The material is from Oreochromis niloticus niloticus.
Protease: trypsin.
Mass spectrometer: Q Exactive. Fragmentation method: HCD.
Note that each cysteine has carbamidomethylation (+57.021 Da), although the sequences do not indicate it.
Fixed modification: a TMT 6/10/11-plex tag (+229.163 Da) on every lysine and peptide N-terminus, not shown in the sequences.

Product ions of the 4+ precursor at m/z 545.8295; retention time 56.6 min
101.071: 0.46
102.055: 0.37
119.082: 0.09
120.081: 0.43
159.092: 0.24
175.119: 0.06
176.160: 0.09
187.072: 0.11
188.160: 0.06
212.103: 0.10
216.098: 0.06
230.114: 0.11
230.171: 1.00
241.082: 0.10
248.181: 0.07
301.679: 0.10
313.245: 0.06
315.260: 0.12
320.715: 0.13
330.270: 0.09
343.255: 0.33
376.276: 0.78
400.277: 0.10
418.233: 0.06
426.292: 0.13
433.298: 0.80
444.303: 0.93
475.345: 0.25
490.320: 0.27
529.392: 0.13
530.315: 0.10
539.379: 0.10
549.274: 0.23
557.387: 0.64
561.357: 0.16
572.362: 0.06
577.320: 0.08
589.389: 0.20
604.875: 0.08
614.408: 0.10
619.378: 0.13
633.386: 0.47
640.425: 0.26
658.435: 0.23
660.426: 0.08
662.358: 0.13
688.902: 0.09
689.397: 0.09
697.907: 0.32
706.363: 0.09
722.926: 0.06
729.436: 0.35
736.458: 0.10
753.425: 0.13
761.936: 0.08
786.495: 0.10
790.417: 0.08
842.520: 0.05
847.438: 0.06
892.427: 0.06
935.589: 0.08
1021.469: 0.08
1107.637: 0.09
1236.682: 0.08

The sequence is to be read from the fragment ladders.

In neutral form, the 4+ precursor at m/z 545.8295 has a mass of 2179.289 Da.

We read the y series from the C-terminus, starting from water plus a proton (19.018):
y1 376.276: +357.258 = K(+229.16)
y2 475.345: +99.069 = V
y3 589.389: +114.044 = N
y4 736.458: +147.069 = F
Last y ion to MH+: 1443.84 = residues not identified by this step

b ions in order from the N-terminus, measured from a proton (1.007):
b1 343.255: +342.248 = L/I with the terminal +229.16
b2 444.303: +101.048 = T
b3 557.387: +113.084 = L/I
b4 658.435: +101.048 = T
b5 786.495: +128.060 = Q

b 786.495 plus y 736.458 differs from the neutral mass plus two protons by 658.35 = residues not identified by this step

Together the steps give LTLTQ(658.35 Da)FNVK, with each open stretch written as its mass. L stands for leucine or isoleucine, which have the same mass.

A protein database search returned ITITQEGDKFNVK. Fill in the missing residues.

EGDK[TMT6plex] accounts for the 658.35 gap (calc. 658.349).
Whole peptide: calculated 2179.282 Da, measured 2179.289.

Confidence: 0.99
Peak assignments:
230.171	whole tag
444.303	b2
376.276	y1
557.387	b3
633.386	y7^2+
101.071	Imm-Q
120.081	Imm-F
102.055	Imm-E
343.255	b1
697.907	y8^2+
640.425	b4-H2O
475.345	y2
658.435	b4
589.389	y3
753.425	y9-NH3^2+
426.292	b2-H2O
529.392	a3
619.378	internal KFN
315.260	a1
230.114	internal TQ
187.072	internal EG
539.379	b3-H2O
530.315	internal GDK
786.495	b5
212.103	internal TQ-H2O
736.458	y4
689.397	y8-NH3^2+
688.902	y8-H2O^2+
604.875	y6^2+
761.936	y9^2+
722.926	b9^2+
572.362	y3-NH3